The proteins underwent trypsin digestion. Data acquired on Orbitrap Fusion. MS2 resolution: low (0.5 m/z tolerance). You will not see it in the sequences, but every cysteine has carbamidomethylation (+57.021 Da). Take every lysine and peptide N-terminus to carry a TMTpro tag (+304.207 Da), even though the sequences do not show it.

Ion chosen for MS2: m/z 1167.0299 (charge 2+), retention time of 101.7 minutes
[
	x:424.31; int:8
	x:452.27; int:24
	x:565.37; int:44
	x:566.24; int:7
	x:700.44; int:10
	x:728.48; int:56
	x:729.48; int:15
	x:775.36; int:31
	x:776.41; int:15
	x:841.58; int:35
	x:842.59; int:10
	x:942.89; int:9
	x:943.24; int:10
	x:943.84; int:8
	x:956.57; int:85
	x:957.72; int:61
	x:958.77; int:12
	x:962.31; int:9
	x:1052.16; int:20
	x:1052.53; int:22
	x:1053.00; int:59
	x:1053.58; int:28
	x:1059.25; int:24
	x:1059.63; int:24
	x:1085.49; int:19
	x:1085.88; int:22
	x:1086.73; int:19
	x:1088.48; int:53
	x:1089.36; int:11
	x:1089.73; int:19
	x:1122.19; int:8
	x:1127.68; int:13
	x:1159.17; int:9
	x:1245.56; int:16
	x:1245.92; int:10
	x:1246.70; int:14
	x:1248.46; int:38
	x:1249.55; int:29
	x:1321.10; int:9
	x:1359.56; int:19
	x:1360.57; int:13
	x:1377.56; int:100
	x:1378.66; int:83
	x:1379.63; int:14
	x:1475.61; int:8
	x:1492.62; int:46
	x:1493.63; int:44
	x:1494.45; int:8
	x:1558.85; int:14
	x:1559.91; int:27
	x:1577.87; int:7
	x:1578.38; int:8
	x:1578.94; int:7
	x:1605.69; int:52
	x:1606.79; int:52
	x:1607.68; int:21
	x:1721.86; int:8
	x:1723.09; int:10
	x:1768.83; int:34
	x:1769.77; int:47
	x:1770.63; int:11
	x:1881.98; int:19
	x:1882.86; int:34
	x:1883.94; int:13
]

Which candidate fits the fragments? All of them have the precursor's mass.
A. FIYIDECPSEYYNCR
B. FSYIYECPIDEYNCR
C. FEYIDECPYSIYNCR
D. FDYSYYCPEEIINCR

Choice A (FIYIDECPSEYYNCR). b and y ions matched: 17 for A, 3 for B, 3 for C and 2 for D.

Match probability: 99%
What each peak is:
424.31,a1
452.27,b1
565.37,b2
566.24,b2 M+1
700.44,a3
728.48,b3
729.48,b3 M+1
775.36,y5
776.41,y5 M+1
841.58,b4
842.59,b4 M+1
956.57,b5
957.72,b5 M+1
1085.49,b6
1088.48,y8
1089.36,y8 M+1
1245.56,b7
1248.46,y9
1249.55,y9 M+1
1359.56,y10-H2O
1377.56,y10
1378.66,y10 M+1
1475.61,y11-NH3
1492.62,y11
1493.63,y11 M+1
1558.85,b10
1605.69,y12
1606.79,y12 M+1
1721.86,b11
1768.83,y13
1881.98,y14